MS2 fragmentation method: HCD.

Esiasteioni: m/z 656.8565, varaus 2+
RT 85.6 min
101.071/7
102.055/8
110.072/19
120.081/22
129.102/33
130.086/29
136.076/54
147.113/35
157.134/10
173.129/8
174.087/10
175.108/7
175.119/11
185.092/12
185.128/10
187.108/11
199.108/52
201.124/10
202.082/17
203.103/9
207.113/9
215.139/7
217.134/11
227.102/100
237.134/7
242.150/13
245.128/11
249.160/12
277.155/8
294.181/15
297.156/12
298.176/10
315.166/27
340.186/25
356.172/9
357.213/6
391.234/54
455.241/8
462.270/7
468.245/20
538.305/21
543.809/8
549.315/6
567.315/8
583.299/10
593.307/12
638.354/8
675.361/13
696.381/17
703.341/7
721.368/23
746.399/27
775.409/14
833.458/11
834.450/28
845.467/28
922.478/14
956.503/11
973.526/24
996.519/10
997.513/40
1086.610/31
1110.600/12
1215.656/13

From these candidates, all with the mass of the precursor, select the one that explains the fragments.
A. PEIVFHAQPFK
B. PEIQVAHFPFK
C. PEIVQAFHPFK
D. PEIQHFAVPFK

B = PEIQVAHFPFK.

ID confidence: very high, 99%
Peak annotations: 101.071 imm. Q, 102.055 imm. E, 110.072 imm. H, 120.081 imm. F, 129.102 y1-H2O, 130.086 y1-NH3, 147.113 y1, 199.108 a2, 217.134 int. FP-CO, 227.102 b2, 242.150 int. IQ, 245.128 int. FP, 277.155 y2-NH3, 294.181 y2, 340.186 b3, 356.172 int. AHF, 391.234 y3, 455.241 int. VAHF, 468.245 b4, 538.305 y4, 543.809 y9^2+, 567.315 b5, 638.354 b6, 675.361 y5, 746.399 y6, 775.409 b7, 845.467 y7, 922.478 b8, 956.503 y8-NH3, 973.526 y8, 1086.610 y9, 1215.656 y10